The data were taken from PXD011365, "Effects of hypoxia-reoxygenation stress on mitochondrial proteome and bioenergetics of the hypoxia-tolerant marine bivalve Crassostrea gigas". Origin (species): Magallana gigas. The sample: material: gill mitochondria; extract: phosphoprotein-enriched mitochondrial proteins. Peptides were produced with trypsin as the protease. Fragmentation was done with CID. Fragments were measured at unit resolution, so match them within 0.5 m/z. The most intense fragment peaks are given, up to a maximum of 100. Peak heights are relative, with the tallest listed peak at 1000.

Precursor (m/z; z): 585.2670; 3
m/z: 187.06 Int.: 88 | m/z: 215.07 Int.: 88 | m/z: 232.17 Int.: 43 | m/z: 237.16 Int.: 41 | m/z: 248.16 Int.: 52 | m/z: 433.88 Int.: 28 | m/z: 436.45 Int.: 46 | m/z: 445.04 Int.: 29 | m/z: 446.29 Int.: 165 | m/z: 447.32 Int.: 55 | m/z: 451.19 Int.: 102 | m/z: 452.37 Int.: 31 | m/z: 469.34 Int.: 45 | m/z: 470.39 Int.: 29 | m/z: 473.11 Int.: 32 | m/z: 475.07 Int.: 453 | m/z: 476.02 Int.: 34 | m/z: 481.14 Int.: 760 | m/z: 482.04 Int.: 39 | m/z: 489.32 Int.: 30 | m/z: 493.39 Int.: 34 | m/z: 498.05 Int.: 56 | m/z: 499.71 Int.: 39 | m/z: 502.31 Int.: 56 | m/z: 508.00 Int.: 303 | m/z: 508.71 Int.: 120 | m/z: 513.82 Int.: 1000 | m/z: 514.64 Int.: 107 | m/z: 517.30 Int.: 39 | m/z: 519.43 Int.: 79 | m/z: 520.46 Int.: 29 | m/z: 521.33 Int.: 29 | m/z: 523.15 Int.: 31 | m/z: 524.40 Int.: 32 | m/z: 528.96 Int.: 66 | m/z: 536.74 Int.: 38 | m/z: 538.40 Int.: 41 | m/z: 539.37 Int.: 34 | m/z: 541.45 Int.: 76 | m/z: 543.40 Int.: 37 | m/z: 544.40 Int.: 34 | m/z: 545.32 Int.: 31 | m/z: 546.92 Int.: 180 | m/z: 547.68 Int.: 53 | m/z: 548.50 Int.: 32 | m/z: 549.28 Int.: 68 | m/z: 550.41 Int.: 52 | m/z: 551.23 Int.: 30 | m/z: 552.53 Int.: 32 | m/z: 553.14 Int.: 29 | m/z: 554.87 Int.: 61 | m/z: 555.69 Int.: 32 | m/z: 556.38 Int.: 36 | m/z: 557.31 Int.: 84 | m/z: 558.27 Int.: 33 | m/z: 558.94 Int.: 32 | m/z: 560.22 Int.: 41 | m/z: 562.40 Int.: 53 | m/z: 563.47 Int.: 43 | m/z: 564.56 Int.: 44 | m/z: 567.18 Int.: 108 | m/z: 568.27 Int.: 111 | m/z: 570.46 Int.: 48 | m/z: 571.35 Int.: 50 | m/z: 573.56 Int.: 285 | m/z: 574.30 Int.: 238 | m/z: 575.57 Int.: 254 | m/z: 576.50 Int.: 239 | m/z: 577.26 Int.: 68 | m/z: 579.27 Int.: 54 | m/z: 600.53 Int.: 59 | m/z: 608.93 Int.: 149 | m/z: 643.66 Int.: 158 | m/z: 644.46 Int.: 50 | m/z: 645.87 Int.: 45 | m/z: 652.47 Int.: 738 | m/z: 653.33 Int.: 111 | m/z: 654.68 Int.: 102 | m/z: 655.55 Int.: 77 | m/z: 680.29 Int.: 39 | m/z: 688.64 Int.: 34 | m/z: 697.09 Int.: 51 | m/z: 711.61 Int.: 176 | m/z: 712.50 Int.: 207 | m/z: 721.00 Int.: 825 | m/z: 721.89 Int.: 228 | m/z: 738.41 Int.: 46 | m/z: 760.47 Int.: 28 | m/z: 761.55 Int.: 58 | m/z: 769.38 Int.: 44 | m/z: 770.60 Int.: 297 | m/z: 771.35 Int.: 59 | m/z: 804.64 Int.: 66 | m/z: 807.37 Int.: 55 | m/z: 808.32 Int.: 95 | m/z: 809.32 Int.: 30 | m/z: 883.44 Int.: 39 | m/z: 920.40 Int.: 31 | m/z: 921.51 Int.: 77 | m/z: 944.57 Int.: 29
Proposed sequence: DVVHSC[+57.0215]ANC[+57.0215]HQTIGR
ID confidence: confident
Monoisotopic mass: 1752.7784 Da
Precursor mass error: +0.4 ppm
Matched intensity: 38%
Neutral mass: 1752.779 Da
Peak labels: y2 at 232.17, y4 at 446.29, y5 at 574.30, y10²⁺ at 608.93, y11²⁺ at 652.47, y12²⁺ at 721.00, y12³⁺ at 481.14, y13²⁺ at 770.60, b2 at 215.07, b4 at 451.19, b5 at 538.40, b7 at 769.38, b8 at 883.44, b11²⁺ at 654.68, y5-NH3 at 557.31, a2 at 187.06, y6 or y12-H2O²⁺ at 711.61, y4 M+1 at 447.32, b4 M+1 at 452.37, y5-NH3 M+1 at 558.27